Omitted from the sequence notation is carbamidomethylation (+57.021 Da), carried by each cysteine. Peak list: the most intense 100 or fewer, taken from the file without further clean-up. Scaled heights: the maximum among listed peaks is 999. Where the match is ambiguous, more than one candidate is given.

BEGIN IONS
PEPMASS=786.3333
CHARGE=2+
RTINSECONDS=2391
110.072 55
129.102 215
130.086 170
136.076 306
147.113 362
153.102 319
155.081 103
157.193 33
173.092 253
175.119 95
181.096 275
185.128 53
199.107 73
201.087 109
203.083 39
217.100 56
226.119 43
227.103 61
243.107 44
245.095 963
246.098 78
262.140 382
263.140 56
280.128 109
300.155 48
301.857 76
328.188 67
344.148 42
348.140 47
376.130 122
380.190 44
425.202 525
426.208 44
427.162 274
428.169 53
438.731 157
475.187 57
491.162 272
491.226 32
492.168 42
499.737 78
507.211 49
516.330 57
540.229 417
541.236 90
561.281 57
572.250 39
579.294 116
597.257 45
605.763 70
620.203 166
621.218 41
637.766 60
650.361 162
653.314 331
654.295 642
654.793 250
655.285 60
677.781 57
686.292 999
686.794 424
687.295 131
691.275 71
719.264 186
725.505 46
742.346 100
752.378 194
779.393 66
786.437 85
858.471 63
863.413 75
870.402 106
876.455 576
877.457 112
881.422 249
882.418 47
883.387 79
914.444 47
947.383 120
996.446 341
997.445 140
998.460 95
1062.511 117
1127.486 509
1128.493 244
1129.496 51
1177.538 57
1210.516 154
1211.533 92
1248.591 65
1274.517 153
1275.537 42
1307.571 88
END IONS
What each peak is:
147.113  y(1)
262.140  y(2)
425.202  y(3)
540.229  y(4)
653.314  y(5)
752.378  y(6)
881.422  y(7)
996.446  y(8)
1127.486  y(9)
1274.517  y(10)
637.766  y(10) 2+
686.292  y(11) 2+
201.087  b(2)
129.102  y(1)-H2O
130.086  y(1)-NH3
863.413  y(7)-H2O
605.763  y(10)-CH4SO 2+
1307.571  y(11)-CH4SO
654.295  y(11)-CH4SO 2+
677.781  y(11)-NH3 2+
280.128  b(3)-H2O
427.162  b(4)-H2O
173.092  a(2)
217.100  int. PM(ox)-CO
245.095  int. PM(ox)
328.188  int. VLD
475.187  int. MDEV
491.162  int. PM(ox)MD
507.211  int. LDYD
620.203  int. PM(ox)MDE
136.076  Imm-Y
246.098  int. PM(ox) 13C
426.208  y(3) 13C
428.169  b(4)-H2O 13C
492.168  int. PM(ox)MD 13C
541.236  y(4) 13C
654.793  y(11)-CH4SO 2+ 13C
686.794  y(11) 2+ 13C
687.295  y(11) 2+ 13C2
882.418  y(7) 13C
997.445  y(8) 13C
1128.493  y(9) 13C
1129.496  y(9) 13C2
Call: EAPM(ox)MDEVLDYDK
ID confidence: confident
Mods: oxidation on M4 | Precursor error: -0.7 ppm | Cleavages seen: 11 of 12 | Observed mass: 1570.652 Da

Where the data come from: The proteins had been digested by trypsin. Which instrument and fragmentation? Q Exactive and HCD.